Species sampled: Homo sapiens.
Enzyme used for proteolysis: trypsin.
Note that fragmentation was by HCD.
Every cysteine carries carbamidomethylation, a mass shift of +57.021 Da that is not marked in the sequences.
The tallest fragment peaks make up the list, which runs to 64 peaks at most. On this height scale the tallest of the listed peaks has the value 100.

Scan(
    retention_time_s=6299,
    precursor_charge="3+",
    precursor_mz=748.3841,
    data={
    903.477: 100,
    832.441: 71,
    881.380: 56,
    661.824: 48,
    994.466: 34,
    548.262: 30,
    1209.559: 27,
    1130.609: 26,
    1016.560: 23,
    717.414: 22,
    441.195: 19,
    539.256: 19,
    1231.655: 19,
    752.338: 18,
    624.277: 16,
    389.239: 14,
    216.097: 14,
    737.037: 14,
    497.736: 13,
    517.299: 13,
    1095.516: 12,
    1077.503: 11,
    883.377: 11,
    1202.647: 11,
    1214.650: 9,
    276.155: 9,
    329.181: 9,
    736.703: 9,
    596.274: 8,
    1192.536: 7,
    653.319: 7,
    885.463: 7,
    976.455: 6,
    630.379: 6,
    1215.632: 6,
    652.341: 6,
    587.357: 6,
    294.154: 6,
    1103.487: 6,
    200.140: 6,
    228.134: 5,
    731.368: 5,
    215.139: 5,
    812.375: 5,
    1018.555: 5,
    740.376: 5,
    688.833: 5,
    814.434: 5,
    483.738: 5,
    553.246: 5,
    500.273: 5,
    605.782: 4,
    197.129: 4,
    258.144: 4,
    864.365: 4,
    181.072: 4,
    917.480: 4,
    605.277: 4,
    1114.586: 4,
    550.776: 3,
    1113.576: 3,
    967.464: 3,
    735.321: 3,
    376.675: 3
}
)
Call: CPKPSAQEITNLADSLQLEK at M+1, fairly confident
PTMs: only the fixed ones; Elemental formula: C95H160N26O34S; Theoretical neutral mass: 2241.1311 Da; Matched intensity: 77%; Bond coverage: 10 of 19; Residues the ladder does not order: C1-I9, E19-K20
Peak annotations: y8 at 903.477; y7 at 832.441; b8-NH3 at 881.380; b12-NH3 2+ at 661.824; b9-NH3 at 994.466; b10-NH3 2+ at 548.262; b11-NH3 at 1209.559; y10 at 1130.609; y9 at 1016.560; y6 at 717.414; b8-NH3 2+ at 441.195; y11 at 1231.655; b7-NH3 at 752.338; b6-NH3 at 624.277; y3 at 389.239; internal-TN at 216.097; b9-NH3 2+ at 497.736; y4 at 517.299; b10-NH3 at 1095.516; y2 at 276.155; internal-ITN at 329.181; y8-H2O at 885.463; y5 at 630.379; internal-NL-CO at 200.140; internal-NL at 228.134; internal-IT at 215.139; y7-H2O at 814.434; b5-NH3 at 553.246; y4-NH3 at 500.273; b11-NH3 2+ 13C at 605.782; internal-IT-H2O at 197.129; y2-H2O at 258.144; b11-NH3 2+ at 605.277; y10-NH3 13C at 1114.586; y10-NH3 at 1113.576; b7-NH3 2+ at 376.675